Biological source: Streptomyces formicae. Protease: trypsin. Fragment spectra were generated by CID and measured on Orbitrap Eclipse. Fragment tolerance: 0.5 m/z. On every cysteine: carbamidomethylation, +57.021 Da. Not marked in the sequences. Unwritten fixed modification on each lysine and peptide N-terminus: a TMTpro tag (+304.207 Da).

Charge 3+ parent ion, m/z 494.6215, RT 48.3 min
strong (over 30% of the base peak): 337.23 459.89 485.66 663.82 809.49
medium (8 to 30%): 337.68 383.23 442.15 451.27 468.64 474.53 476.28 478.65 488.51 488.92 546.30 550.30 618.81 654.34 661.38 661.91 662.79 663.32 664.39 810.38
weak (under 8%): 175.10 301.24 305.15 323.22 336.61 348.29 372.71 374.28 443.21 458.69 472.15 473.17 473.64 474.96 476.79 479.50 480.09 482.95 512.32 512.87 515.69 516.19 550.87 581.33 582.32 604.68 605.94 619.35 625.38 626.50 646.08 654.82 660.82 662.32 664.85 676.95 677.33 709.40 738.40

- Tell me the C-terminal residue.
  It is arginine (R).

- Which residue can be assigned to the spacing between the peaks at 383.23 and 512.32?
  The observed gap, 129.09, agrees with the residue mass of glutamate (E), 129.04.

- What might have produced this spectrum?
  - RPDAILEHAR	98%

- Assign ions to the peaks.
  b3^2 337.23, b6^2 485.66, y7 809.49, b7^2 550.30, b9^2 654.34, y3 383.23, b8^2 618.81, p-H2O^3 488.92, y7 13C 810.38, y5 625.38, y4 512.32, y1 175.10, y6 738.40

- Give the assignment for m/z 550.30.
  m/z 550.30 = b7^2; the first 7 residues (RPDAILE), charge 2+.